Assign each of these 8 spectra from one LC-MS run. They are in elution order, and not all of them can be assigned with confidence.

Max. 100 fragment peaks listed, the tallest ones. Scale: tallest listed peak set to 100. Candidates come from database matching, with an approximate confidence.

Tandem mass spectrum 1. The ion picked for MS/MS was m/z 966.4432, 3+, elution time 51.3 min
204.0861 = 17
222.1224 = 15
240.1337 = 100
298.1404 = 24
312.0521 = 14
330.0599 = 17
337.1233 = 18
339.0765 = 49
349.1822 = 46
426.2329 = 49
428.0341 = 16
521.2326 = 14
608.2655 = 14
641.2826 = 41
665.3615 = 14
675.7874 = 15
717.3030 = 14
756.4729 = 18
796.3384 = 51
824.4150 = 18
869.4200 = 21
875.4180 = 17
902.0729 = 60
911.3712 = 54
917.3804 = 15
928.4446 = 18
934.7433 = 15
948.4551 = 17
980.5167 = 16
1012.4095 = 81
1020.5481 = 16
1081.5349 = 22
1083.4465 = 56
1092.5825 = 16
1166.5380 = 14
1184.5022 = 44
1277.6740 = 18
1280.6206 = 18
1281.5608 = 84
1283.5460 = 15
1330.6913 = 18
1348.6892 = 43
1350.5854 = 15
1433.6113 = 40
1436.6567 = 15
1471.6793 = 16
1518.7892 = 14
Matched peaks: 349.18 y3 +SSR, 521.23 y5 +GD, 608.27 y6 +S, 796.34 y8 +ST, 911.37 y9 +D, 1012.41 y10 +T, 1083.45 y11 +A, 1184.50 y12 +T, 1281.56 y13 +P, 641.28 y13²⁺, 426.23 b4, 980.52 b9, 1081.53 b10 +T, 1277.67 b12 +PV, 1348.69 b13 +A, 1350.59 y14-H3PO4, 675.79 y14-H3PO4²⁺, 240.13 b2-H2O, 665.36 b6-H2O, 1330.69 b13-H2O, 1518.79 b15-H3PO4, 298.14 int PAE
Best hit: EKPAEKPAETPVATS(+79.97)PTATDSTSGDSSR, fairly confident, 95%

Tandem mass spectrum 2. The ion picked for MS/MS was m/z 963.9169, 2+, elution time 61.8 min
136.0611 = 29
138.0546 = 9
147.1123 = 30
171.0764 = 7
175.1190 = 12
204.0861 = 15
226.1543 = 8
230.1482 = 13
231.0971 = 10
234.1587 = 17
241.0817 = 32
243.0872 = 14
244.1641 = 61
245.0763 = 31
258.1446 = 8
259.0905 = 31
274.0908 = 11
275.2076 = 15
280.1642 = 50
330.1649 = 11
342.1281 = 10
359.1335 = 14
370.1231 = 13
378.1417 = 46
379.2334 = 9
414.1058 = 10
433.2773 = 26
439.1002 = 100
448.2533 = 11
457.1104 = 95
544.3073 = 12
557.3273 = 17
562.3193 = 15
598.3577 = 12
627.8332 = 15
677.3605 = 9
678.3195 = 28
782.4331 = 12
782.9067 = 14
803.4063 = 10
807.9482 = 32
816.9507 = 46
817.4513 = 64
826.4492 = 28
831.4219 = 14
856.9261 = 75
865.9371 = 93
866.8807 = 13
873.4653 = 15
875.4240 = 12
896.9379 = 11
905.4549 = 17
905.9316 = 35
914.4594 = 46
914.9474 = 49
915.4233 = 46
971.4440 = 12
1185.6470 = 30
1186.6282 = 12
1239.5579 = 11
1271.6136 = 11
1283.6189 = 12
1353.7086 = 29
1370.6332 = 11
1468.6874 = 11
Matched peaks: 147.11 y1 +K, 275.21 y2 +K, 433.28 y4 +GT, 562.32 y5 +E, 971.44 y8 +S(+79.97)LE, 1283.62 y11 +PSK, 378.14 b3 +S(+79.97)PL, 544.31 y5-H2O, 873.47 y8-H3PO4, 1185.65 y11-H3PO4, 782.91 y14-H3PO4²⁺, 831.42 y15-H3PO4²⁺, 280.16 b3-H3PO4, 379.23 b4-H3PO4
Best hit: S(+79.97)PLVS(+79.97)PSKS(+79.97)LEEGTKK, confident, 98%

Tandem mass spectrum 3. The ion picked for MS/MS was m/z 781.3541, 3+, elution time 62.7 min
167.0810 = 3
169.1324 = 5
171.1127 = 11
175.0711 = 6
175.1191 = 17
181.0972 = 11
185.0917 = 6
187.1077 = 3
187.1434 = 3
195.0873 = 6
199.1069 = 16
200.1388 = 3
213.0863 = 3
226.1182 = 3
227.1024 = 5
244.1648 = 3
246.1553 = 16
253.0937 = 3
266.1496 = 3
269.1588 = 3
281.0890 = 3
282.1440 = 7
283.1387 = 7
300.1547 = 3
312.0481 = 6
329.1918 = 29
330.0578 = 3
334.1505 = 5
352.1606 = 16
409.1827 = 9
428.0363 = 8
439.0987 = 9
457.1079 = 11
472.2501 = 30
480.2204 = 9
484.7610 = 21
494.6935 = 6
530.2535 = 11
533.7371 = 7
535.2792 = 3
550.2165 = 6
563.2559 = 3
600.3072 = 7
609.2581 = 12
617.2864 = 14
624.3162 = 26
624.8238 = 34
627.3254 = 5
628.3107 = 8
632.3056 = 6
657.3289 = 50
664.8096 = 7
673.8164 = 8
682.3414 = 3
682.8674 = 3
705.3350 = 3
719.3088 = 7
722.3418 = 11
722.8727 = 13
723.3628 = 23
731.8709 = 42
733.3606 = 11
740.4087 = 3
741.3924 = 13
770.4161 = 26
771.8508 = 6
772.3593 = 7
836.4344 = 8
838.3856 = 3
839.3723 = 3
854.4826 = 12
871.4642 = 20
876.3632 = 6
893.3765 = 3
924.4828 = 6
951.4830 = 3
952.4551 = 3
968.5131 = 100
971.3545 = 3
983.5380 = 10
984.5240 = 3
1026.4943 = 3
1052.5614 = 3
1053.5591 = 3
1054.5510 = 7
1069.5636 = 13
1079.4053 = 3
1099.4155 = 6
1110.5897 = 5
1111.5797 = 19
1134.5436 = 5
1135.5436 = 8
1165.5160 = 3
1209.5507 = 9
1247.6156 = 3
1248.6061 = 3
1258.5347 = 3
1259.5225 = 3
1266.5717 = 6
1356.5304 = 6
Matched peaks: 175.12 y1 +R, 246.16 y2 +A, 472.25 y4 +PE, 600.31 y5 +Q, 657.33 y6 +G, 770.42 y7 +L, 871.46 y8 +T, 968.51 y9 +P, 484.76 y9²⁺, 1069.56 y10 +T, 535.28 y10²⁺, 175.07 b2 +SS, 951.48 y9-NH3, 719.31 b7-H2O, 893.38 b9-H3PO4, 1356.53 b13-H2O, 282.14 int TPT-H2O, 283.14 int PGQ, 300.15 int TPT, 563.26 int PVNN(+0.98)H
Best hit: SSPVNN(+0.98)HS(+79.97)SPGQTPTLGQPEAR, tentative, 45%; or SSPVN(+0.98)NHS(+79.97)SPGQTPTLGQPEAR, doubtful, 30%; or SSPVNNHSS(+79.97)PGQTPTLGQPEAR as its M+1 isotope, doubtful, 15%

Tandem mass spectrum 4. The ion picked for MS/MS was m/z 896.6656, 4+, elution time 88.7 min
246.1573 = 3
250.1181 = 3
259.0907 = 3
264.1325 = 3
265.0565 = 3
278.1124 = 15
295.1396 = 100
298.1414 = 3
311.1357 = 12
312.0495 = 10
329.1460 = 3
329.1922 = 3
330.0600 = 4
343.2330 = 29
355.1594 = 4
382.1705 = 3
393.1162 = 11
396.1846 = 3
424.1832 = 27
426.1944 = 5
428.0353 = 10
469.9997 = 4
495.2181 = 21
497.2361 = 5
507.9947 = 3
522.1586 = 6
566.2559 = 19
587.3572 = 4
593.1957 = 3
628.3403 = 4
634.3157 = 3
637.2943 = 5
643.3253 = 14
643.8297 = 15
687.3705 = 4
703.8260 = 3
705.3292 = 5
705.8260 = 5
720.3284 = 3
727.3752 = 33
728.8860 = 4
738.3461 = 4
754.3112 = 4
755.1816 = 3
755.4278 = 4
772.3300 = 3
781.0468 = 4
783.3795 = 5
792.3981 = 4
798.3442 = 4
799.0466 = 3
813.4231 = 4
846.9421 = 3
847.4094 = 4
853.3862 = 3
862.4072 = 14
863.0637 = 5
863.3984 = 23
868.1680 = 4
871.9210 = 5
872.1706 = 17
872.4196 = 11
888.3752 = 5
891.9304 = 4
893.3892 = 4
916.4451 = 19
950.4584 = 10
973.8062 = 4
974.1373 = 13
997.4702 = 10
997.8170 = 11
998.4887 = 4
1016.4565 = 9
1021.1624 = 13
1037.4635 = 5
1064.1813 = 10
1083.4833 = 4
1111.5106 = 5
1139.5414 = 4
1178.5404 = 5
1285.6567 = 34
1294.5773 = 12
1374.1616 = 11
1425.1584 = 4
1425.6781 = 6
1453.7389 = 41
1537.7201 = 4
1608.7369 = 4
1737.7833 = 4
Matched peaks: 343.23 y3 +PVK, 587.36 y5 +PF, 1285.66 y11, 643.33 y11²⁺, 1453.74 y13 +PA, 727.38 y13²⁺, 1374.16 y25²⁺, 916.45 y25³⁺, 973.81 y27³⁺ +AT, 1021.16 y29³⁺ +AA, 1064.18 y30³⁺ +E, 265.06 b2 +S(+79.97)P, 393.12 b3 +Q, 522.16 b4 +E, 593.20 b5 +A, 783.38 y14-NH3²⁺, 847.41 y15-NH3²⁺, 295.14 b3-H3PO4, 424.18 b4-H3PO4, 495.22 b5-H3PO4, 566.26 b6-H3PO4, 637.29 b7-H3PO4, 738.35 b8-H3PO4, 1016.46 b20-H3PO4²⁺, 871.92 prec-H3PO4⁴⁺, 298.14 int EPA, 311.14 int QEA-H2O, 329.15 int QEA, 355.16 int PQE, 426.19 int PQEA, 497.24 int PQEAA, 643.83 y11²⁺ isotope, 872.17 prec-H3PO4⁴⁺ isotope, 872.42 prec-H3PO4⁴⁺ 2nd isotope, 974.14 y27³⁺ isotope
Best hit: S(+79.97)PQEAAATPGTREPC(+57.02)PAAQEPAPSEDRNPFPVK as its M+1 isotope, fairly confident, 90%

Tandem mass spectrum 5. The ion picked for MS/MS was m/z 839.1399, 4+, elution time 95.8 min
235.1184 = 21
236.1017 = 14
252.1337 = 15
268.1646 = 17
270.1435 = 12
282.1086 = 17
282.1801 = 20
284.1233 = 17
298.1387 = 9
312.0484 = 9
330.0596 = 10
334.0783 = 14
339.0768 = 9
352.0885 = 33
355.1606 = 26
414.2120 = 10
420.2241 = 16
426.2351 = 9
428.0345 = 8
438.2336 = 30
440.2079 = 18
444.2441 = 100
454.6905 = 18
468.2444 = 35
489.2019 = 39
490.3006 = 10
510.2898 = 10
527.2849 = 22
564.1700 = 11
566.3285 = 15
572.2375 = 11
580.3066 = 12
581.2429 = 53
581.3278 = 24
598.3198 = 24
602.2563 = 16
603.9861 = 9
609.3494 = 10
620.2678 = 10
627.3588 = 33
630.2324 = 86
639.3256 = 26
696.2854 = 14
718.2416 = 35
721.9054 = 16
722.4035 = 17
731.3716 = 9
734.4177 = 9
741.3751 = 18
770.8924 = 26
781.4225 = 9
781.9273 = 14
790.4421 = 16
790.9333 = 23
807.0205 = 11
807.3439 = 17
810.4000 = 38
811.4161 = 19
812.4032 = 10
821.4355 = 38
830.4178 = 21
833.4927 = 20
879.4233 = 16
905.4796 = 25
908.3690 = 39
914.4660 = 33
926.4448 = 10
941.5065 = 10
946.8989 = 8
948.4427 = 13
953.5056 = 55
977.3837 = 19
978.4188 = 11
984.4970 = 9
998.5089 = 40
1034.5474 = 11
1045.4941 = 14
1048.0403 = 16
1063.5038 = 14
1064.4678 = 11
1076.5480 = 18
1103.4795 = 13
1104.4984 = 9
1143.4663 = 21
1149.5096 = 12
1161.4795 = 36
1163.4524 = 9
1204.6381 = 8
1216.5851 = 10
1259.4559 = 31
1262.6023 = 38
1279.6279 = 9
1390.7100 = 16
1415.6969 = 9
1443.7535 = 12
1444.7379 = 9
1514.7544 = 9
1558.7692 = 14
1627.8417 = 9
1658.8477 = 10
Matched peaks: 444.24 y4, 908.37 y8, 454.69 y8²⁺, 1259.46 y11 +PSS(+79.97), 630.23 y11²⁺, 284.12 b3 +ADP, 355.16 b4 +A, 468.24 b5 +L, 581.33 b6 +L, 426.24 y4-H2O, 527.28 y5-H3PO4, 598.32 y6-H3PO4, 810.40 y8-H3PO4, 489.20 y9-H3PO4²⁺, 1161.48 y11-H3PO4, 581.24 y11-H3PO4²⁺, 1262.60 b25-NH3²⁺, 252.13 int APT-H2O, 268.16 int PAV, 270.14 int APT, 282.18 int PAL, 298.14 int PEA, 334.08 int PSS(+79.97)-H2O, 352.09 int PSS(+79.97), 438.23 int PAPTA, 564.17 int PSS(+79.97)PD
Best hit: ADPALLNNHSNLKPAPTAPAVPSS(+79.97)PDAT(+79.97)PEAK as its M+2 isotope, fairly confident, 90%

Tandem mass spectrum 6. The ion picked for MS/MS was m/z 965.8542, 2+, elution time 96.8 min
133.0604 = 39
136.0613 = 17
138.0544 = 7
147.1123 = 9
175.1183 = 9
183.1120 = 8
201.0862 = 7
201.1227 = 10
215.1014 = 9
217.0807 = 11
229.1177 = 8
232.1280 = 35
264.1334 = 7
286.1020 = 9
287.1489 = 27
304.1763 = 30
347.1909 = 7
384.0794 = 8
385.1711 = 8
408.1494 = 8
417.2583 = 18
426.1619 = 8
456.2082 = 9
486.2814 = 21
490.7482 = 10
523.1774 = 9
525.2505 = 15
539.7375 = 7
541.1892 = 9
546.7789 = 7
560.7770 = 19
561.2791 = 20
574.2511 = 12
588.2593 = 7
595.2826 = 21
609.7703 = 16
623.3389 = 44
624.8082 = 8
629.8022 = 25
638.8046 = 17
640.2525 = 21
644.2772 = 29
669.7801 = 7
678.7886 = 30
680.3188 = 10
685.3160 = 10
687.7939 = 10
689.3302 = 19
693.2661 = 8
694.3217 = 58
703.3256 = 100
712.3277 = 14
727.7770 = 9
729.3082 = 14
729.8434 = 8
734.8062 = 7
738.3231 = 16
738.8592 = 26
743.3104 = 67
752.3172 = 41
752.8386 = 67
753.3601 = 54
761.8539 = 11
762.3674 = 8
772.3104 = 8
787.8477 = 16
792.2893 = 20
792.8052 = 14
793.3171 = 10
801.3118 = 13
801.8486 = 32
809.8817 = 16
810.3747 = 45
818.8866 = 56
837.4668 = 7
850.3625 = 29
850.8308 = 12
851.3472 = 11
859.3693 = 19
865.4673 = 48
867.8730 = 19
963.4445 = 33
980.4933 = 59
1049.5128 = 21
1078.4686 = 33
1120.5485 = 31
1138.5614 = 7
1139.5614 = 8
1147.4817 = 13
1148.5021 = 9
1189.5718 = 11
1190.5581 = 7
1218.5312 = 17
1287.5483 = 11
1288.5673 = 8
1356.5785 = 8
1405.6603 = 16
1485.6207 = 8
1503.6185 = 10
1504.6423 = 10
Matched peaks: 133.06 y1 +N, 232.13 y2 +V, 304.18 b2 +FR, 417.26 b3 +I, 850.36 b6 +S(+79.97)HE, 963.44 b7 +L, 1078.47 b8 +D, 539.74 b8²⁺, 215.10 y2-NH3, 588.26 y6-H3PO4, 287.15 b2-NH3, 486.28 b4-H3PO4, 623.34 b5-H3PO4, 865.47 b7-H3PO4, 980.49 b8-H3PO4, 490.75 b8-H3PO4²⁺, 1147.48 b9-H3PO4, 574.25 b9-H3PO4²⁺, 1218.53 b10-H3PO4, 609.77 b10-H3PO4²⁺, 693.27 b11-H3PO4²⁺, 801.31 b13-H3PO4²⁺, 850.83 b14-H3PO4²⁺, 384.08 int S(+79.97)SE
Best hit: FRIS(+79.97)HELDS(+79.97)AS(+79.97)SEVN, fairly confident, 90%; or FRIS(+79.97)HELDS(+79.97)ASS(+79.97)EVN, doubtful, 10%

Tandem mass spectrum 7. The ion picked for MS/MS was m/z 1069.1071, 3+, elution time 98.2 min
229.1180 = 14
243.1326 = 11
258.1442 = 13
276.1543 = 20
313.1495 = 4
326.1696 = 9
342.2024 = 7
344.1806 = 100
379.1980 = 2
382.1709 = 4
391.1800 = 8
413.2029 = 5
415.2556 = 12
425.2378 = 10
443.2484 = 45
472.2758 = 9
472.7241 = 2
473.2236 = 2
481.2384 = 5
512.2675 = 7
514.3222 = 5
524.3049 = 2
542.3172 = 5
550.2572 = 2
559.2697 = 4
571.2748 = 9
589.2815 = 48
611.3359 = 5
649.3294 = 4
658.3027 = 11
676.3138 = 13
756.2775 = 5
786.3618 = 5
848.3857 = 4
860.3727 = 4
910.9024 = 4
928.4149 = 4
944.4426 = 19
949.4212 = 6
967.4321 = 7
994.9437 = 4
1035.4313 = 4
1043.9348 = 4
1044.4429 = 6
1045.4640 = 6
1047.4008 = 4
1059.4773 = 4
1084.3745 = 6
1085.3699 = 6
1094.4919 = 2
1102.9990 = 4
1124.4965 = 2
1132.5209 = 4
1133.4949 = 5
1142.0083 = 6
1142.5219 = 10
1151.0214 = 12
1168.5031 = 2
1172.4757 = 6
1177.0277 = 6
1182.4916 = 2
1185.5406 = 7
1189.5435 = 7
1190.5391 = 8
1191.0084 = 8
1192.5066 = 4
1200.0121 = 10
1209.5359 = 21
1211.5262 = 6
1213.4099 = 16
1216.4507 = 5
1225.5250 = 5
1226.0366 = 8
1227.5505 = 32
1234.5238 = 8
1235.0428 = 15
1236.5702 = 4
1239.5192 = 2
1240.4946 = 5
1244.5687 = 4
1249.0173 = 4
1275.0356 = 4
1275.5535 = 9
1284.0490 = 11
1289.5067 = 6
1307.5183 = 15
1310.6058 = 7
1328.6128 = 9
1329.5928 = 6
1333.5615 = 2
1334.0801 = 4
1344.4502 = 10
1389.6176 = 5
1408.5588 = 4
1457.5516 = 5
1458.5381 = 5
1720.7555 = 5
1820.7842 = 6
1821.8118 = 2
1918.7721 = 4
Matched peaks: none made
Best hit: unassigned

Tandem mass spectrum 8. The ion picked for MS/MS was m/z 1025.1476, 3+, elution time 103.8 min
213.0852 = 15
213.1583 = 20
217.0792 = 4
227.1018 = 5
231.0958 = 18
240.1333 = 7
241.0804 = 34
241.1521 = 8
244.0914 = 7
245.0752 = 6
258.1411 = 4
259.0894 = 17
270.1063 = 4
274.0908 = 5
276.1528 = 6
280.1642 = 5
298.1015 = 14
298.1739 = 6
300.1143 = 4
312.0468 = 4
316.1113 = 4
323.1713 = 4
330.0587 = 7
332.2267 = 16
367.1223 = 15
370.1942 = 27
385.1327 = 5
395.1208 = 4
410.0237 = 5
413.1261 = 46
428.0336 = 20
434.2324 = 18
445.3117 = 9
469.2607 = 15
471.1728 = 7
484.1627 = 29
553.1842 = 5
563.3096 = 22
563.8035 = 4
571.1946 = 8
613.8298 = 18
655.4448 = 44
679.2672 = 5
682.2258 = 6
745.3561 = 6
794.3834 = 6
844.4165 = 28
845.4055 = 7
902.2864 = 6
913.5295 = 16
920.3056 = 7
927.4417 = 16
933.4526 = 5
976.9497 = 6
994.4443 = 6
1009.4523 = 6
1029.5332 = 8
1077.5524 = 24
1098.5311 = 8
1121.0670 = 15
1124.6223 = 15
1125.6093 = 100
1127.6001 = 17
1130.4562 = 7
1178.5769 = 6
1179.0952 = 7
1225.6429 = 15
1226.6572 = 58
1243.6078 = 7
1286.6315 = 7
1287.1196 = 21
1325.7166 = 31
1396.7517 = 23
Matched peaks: 332.23 y3 +GKK, 445.31 y4 +L, 655.44 y6 +PI, 913.53 y8 +EQ(+0.98), 1125.61 y10 +PD, 563.31 y10²⁺, 1226.66 y11 +T, 613.83 y11²⁺, 1325.72 y12 +V, 1396.75 y13 +A, 1077.55 y21²⁺, 1121.07 y22²⁺ +S, 1178.58 y23²⁺ +D, 1286.63 y25²⁺ +SE, 259.09 b2 +EE, 316.11 b3 +G, 920.31 b9, 1130.46 b11 +PL, 241.08 b2-H2O, 298.10 b3-H2O, 413.13 b4-H2O, 484.16 b5-H2O, 571.19 b6-H2O, 902.29 b9-H2O, 231.10 a2, 213.09 int PD, 217.08 int SE, 227.10 int Q(+0.98)P, 244.09 int GDA, 245.08 int ED, 280.16 int SPL-H2O, 298.17 int SPL, 300.11 int DSP
Best hit: EEGDASEDSPLSSASSQAVTPDEQ(+0.98)PILGKK, fairly confident, 95%

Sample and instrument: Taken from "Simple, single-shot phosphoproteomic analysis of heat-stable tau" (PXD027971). Organisms in this study: Macaca mulatta and Rattus norvegicus. Experimental condition: material: dorsolateral prefrontal cortex; time: 28.6 years of age; age group: aged; extract: heat-stable fraction, TiO2 phosphopeptide enrichment. The digest was prepared with trypsin. Spectrometer: Q Exactive.